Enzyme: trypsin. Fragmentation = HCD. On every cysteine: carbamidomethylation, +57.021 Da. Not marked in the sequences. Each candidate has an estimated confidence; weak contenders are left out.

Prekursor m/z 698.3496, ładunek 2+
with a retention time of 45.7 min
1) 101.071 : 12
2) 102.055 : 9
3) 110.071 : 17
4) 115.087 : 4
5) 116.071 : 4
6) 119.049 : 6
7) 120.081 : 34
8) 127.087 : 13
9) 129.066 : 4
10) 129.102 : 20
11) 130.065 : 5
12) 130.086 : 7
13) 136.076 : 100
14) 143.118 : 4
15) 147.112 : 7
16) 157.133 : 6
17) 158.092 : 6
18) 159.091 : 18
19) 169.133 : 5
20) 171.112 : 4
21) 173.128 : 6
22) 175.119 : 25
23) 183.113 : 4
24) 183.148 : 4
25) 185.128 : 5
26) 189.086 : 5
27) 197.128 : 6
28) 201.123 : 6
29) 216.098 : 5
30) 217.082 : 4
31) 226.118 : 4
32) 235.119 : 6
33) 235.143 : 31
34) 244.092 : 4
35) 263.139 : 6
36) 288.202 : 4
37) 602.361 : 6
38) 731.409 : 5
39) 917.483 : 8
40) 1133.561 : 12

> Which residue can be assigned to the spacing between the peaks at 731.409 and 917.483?
The residue mass of tryptophan (W) is 186.079, which matches the gap of 186.074.

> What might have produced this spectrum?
{"YVSEWENVITR": 0.99}

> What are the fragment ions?
102.055 [E immonium], 136.076 [Y immonium], 158.092 [y1-NH3+], 159.091 [W immonium], 175.119 [y1+], 189.086 [int(SE-CO)], 216.098 [int(EN-CO)], 217.082 [int(SE)], 235.143 [a2+], 244.092 [int(EN)], 263.139 [b2+], 602.361 [y5+], 731.409 [y6+], 917.483 [y7+], 1133.561 [y9+]

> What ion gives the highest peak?
The ion Y immonium gives the peak at m/z 136.076; it corresponds to the immonium ion of tyrosine.

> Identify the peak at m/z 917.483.
Peak at m/z 917.483, assigned y7+: the last 7 residues (WENVITR), charge 1+.

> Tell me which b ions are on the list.
b2.

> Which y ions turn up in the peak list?
y1, y5, y6, y7 and y9.